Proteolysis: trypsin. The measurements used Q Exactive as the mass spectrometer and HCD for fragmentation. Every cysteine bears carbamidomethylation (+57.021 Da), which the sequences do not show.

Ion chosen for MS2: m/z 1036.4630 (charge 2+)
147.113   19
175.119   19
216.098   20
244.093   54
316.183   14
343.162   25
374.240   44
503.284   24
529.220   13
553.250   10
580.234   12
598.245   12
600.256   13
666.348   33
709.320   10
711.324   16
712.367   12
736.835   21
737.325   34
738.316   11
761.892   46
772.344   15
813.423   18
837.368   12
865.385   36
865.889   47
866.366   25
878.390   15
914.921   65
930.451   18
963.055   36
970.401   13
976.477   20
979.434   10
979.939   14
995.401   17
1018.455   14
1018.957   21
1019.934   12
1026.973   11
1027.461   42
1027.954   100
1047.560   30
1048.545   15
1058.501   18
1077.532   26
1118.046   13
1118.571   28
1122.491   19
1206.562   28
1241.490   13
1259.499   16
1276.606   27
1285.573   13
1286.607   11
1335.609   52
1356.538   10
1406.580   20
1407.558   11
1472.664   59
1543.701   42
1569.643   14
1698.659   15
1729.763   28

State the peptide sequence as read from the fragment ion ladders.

Precursor m/z 1036.4630, charge 2+, neutral mass 2070.911 Da.

y series, read from the C-terminus, starting from water plus a proton (19.018):
y1 147.113: +128.095 = K
y 374.240: +227.127 = a gap that may be A + R, or L/I + N, or Q + V (this step gives no order)
y 503.284: +129.044 = E
y 666.348: +163.064 = Y
y 813.423: +147.075 = F
y 976.477: +163.054 = Y
y 1077.532: +101.055 = T
y 1206.562: +129.030 = E
y 1335.609: +129.047 = E
y 1472.664: +137.055 = H
y 1543.701: +71.037 = A
y 1729.763: +186.062 = a gap that may be W, or A + D, or E + G (this step gives no order)
Last y -> MH+ (whole peptide): 342.16 = an unassigned stretch

Starting from a proton (1.007), the b series reads from the N-terminus:
b2 244.093: +243.086 = a gap that may be D + Q, or E + N, or G + W (this step gives no order)
b3 343.162: +99.069 = V
b5 529.220: +186.058 = a gap that may be A + D, or E + G (this step gives no order)
b6 600.256: +71.036 = A
b7 737.325: +137.069 = H
b8 866.366: +129.041 = E
b9 995.401: +129.035 = E
b11 1259.499: +264.098 = a gap that may be T + Y (this step gives no order)
b12 1406.580: +147.081 = F
b13 1569.643: +163.063 = Y

Reading, N- to C-terminus: [243.086 Da]V[186.058 Da]AHEETYFYE[227.127 Da]K (unresolved stretches are given as masses).

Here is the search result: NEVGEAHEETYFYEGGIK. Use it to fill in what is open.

243.086 = NE (calculated 243.086)
186.058 = GE (calculated 186.064)
227.127 = GGI (calculated 227.127)
Peptide mass: 2070.917 Da (calculated).

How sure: very strong, 99%
Ions assigned: 147.113 y1, 374.240 y4, 503.284 y5, 666.348 y6, 813.423 y7, 976.477 y8, 1077.532 y9, 1206.562 y10, 1335.609 y11, 1472.664 y12, 736.835 y12^2, 1543.701 y13, 772.344 y13^2, 1729.763 y15, 865.385 y15^2, 914.921 y16^2, 979.434 y17^2, 244.093 b2, 343.162 b3, 529.220 b5, 600.256 b6, 737.325 b7, 866.366 b8, 995.401 b9, 1259.499 b11, 1406.580 b12, 1569.643 b13, 1698.659 b14, 1241.490 b11-18, 216.098 a2, 709.320 a7, 1027.461 prec-18^2, 1027.954 prec-17^2, 865.889 y15^2 M+1, 979.939 y17^2 M+1